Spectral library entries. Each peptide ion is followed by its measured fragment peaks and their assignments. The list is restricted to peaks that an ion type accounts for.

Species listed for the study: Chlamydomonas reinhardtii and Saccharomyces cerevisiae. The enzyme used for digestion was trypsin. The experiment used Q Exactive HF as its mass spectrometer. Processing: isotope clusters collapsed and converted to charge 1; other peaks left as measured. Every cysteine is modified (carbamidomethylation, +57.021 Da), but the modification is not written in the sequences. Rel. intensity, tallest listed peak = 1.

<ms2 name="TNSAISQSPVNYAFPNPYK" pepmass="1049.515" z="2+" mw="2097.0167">
<mzs>147.113 198.088 201.124 202.083 212.104 216.098 261.123 272.162 273.119 285.119 303.130 311.174 349.149 356.156 357.141 374.167 407.228 459.255 469.235 487.249 521.270 601.301 618.324 685.310 692.340 765.391 836.424 869.400 999.489 1113.546 1309.655 1396.689 1507.724 1524.731 1611.778 1724.858</mzs>
<intensities>0.044 0.051 0.055 0.054 0.062 0.212 0.036 0.055 0.054 0.204 0.228 0.047 0.036 0.425 0.066 0.327 0.295 0.081 0.139 0.184 0.054 0.071 1.000 0.052 0.047 0.275 0.186 0.042 0.106 0.125 0.874 0.307 0.051 0.108 0.863 0.052</intensities>
<assignment>"y1" "b2-18" "internal IS" "internal NS" "internal PN" "b2" "internal PY" "internal SAI" "internal NSA" "b3-18" "b3" "internal PVN" "internal NYA" "b4-18" "b4-17" "b4" "y3" "a5" "b5-18" "b5" "y4" "y5-17" "y5" "b7-17" "internal PVNYAF" "y6" "y7" "b9-17" "y8" "y9" "y11" "y12" "y13-17" "y13" "y14" "y15"</assignment>
</ms2>
Reliability: 0.99

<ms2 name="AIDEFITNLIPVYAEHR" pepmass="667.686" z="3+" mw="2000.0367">
<mzs>157.134 175.119 185.129 300.155 312.179 329.183 392.145 442.268 512.259 675.320 774.394 854.417 871.442 984.526 1211.653 1312.709</mzs>
<intensities>0.460 0.134 0.340 0.048 0.082 0.086 0.077 0.052 0.032 0.125 0.071 0.040 1.000 0.097 0.033 0.029</intensities>
<assignment>"a2" "y1" "b2" "b3" "y2" "internal ITN" "internal DEF" "internal ITNL" "y4" "y5" "y6" "y7-17" "y7" "y8" "y10" "y11"</assignment>
</ms2>
Reliability: 0.99